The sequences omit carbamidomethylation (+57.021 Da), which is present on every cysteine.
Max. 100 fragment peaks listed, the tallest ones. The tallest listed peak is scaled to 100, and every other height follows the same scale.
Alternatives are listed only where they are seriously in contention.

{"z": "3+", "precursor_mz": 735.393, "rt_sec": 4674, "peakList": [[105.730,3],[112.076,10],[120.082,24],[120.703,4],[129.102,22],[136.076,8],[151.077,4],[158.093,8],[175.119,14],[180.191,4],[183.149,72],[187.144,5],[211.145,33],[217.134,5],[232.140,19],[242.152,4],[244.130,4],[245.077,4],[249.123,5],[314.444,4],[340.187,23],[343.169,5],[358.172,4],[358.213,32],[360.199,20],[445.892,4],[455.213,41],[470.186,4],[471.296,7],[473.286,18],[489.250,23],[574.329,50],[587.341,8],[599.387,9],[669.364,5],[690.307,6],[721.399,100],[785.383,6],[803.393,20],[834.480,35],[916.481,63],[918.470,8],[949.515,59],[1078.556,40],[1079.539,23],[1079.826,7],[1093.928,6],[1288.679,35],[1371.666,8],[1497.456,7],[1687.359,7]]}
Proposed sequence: DSDKPFLLPIEDIFTIQGR - near certain, 99%
Mods: none
Calculated monoisotopic mass: 2203.1525 Da
Share of listed intensity explained: 80%
Backbone bonds with an ion: 12 of 18
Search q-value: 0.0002
Protein: Elongation factor Tu (tuf, S5ZR24)
Location: 207-225
Order not shown by the fragments: D1-F6, P9-I10
Peak identities: 721.40 [y6], 183.15 [int. LP-CO], 916.48 [b8], 949.52 [y8], 574.33 [y5], 455.21 [int. PIED], 1078.56 [y9], 1288.68 [y11], 834.48 [y7], 211.15 [int. LP], 358.21 [int. PFL], 120.08 [Imm-F], 340.19 [int. PIE], 803.39 [b7], 360.20 [y3], 232.14 [y2], 473.29 [y4], 175.12 [y1], 158.09 [y1-NH3], 471.30 [int. PFLL], 785.38 [b7-H2O], 690.31 [b6], 249.12 [int. FT], 343.17 [y3-NH3], 242.15 [int. IQ], 245.08 [int. ED], 244.13 [int. DK]

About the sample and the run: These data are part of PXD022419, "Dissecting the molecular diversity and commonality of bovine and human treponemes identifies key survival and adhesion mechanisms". Digestion: trypsin. Instrument = Q Exactive.